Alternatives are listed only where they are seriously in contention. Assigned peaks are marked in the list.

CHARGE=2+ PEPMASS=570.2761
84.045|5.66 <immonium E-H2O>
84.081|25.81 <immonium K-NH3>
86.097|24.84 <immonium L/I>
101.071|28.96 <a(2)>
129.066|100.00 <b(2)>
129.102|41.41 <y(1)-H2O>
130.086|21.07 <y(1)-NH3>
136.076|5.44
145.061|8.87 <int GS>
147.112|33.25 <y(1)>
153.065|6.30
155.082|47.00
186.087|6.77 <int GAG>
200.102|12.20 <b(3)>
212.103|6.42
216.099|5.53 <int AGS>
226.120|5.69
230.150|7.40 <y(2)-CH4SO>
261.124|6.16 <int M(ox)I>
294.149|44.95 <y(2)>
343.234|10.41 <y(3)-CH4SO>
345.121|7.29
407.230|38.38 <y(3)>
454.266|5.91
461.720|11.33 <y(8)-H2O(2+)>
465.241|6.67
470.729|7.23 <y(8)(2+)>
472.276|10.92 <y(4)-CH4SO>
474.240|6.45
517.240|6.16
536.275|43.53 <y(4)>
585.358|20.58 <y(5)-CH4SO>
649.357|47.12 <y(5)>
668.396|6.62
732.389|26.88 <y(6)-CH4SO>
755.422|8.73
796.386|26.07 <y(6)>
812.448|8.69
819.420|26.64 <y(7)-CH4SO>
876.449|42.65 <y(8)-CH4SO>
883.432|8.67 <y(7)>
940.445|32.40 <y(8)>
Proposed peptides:
1) AGAGSM(ox)IELM(ox)K, 0.99
Modified residues: oxidation on M6 and oxidation on M10; Formula: C46H82N12O17S2; Theoretical neutral mass: 1138.5362 Da; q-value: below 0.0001; From protein: Cytosol aminopeptidase domain-containing protein (CHLRE_01g007700v5, A0A2K3E592); Species: Chlamydomonas reinhardtii; Measured neutral mass: 1138.538 Da; Order not shown by the fragments: A1-G2

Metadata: Sample species: Chlamydomonas reinhardtii. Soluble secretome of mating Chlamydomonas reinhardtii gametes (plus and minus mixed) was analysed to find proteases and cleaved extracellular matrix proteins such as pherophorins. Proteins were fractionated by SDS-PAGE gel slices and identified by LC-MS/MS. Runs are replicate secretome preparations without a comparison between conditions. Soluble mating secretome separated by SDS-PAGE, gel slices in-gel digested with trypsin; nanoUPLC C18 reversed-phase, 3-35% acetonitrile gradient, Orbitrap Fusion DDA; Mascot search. Conditions of this sample: material: soluble secretome of mating gametes; extract: SDS-PAGE gel slice, tryptic digest. The sample was digested using trypsin. Measured on Orbitrap Fusion.